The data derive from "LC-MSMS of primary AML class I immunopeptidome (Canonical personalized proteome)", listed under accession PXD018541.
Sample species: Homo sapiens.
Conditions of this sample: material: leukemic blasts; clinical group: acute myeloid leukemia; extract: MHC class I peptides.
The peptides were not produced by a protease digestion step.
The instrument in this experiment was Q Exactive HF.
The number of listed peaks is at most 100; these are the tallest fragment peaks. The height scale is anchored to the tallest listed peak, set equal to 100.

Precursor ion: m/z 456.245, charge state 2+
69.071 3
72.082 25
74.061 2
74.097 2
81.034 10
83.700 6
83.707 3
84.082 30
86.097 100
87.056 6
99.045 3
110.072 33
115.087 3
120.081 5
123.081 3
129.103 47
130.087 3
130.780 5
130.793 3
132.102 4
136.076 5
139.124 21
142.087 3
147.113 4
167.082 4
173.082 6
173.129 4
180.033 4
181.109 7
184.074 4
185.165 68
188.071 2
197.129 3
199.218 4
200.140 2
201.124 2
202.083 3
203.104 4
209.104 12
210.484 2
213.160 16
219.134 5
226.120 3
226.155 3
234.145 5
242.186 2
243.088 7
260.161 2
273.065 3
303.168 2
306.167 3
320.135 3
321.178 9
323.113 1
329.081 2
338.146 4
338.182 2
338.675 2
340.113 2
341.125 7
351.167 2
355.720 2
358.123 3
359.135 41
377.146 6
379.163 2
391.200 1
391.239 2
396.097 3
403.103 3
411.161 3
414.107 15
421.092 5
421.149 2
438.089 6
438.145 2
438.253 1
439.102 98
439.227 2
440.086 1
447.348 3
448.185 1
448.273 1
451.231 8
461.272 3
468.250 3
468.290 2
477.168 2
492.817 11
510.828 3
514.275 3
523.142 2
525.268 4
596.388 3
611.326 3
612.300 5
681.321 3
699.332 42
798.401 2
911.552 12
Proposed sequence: IVSSGFSSK, probability 99%
Modified residues: none
Theoretical neutral mass: 910.4760 Da
Explained intensity: 43%
Bond coverage: 8 of 8
Source protein: 52 kDa repressor of the inhibitor of the protein kinase (THAP12, O43422)
Species: Homo sapiens
Order not fixed by the main ion series: none
Peak identities: [(147.11, "y1 +K"), (234.15, "y2 +S"), (321.18, "y3 +S"), (468.25, "y4 +F"), (525.27, "y5 +G"), (612.30, "y6 +S"), (699.33, "y7 +S"), (798.40, "y8 +V"), (213.16, "b2 +IV"), (129.10, "y1-H2O"), (130.09, "y1-NH3"), (303.17, "y3-H2O"), (681.32, "y7-H2O"), (185.17, "a2"), (379.16, "int. SSGF"), (72.08, "Imm-V"), (84.08, "Imm-K-NH3"), (86.10, "Imm-L/I"), (120.08, "Imm-F")]